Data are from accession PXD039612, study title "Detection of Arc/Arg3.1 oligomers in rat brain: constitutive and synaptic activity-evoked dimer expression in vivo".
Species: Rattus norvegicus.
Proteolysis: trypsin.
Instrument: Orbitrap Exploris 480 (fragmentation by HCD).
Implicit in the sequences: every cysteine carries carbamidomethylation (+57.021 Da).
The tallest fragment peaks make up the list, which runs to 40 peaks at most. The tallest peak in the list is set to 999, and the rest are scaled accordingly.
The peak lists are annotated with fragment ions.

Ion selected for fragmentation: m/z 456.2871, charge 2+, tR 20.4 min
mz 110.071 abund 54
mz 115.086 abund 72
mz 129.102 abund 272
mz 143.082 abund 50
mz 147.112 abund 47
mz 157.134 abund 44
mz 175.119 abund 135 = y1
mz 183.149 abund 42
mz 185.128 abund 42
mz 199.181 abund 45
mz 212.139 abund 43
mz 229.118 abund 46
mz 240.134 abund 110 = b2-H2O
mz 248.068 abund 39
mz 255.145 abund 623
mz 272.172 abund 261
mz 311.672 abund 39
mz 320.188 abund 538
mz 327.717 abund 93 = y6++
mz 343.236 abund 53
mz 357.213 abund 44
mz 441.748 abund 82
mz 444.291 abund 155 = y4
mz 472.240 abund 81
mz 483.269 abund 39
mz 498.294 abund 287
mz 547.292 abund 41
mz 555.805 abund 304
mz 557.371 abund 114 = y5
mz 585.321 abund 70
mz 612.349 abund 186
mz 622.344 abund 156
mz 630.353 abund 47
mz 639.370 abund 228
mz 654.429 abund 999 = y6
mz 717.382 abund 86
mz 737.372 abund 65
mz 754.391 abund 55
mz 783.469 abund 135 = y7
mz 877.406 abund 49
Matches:
1. KEPLIVGR | 0.99
Modified residues: none | Chemical formula: C41H74N12O11 | Calculated mass: 910.5600 Da | Precursor error: -0.4 ppm | Share of listed intensity explained: 30% | Protein: cysteine--tRNA ligase (Cars2, A0A8I5ZXZ9) | Position in protein: 121-128 | Species: Rattus norvegicus | Residues whose order the peaks leave open: I5-G7